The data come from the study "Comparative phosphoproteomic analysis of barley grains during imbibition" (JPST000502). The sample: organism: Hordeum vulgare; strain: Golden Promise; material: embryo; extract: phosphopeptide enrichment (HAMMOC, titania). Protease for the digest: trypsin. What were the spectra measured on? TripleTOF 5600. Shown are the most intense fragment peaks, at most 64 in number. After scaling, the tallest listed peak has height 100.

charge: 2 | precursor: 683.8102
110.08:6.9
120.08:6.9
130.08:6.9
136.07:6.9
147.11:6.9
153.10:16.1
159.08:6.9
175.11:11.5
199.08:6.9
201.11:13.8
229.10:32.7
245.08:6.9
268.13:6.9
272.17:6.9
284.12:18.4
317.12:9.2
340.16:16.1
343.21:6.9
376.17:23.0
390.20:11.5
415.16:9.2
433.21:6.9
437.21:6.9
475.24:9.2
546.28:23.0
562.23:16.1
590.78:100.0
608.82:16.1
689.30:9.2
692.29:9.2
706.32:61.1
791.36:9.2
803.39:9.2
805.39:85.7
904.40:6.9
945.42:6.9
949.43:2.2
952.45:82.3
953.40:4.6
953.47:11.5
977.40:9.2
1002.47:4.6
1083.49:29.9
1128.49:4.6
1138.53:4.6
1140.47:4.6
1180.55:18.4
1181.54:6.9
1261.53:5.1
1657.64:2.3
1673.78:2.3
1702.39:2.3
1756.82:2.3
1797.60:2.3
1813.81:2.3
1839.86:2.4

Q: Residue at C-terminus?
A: Lysine, K.

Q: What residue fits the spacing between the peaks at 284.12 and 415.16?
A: The two peaks differ by 131.04; this matches methionine (M), residue mass 131.04.

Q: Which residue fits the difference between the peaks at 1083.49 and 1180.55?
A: The gap is 97.06, which matches proline (P), residue mass 97.05.

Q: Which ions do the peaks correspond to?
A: [(120.08, "imm. F"), (130.08, "y1-NH3+"), (147.11, "y1+"), (284.12, "b3+"), (390.20, "y3+"), (415.16, "b4+"), (546.28, "y5+"), (562.23, "b5+"), (590.78, "y10++"), (689.30, "y6-NH3+"), (706.32, "y6+"), (805.39, "y7+"), (952.45, "y8+"), (1083.49, "y9+"), (1180.55, "y10+")]

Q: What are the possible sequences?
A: DAPMFVC[Carbamidomethyl]GVNEK [99%]

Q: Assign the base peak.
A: The identity of the m/z 590.78 peak is y10++: the last 10 residues (PMFVCGVNEK), charge 2+.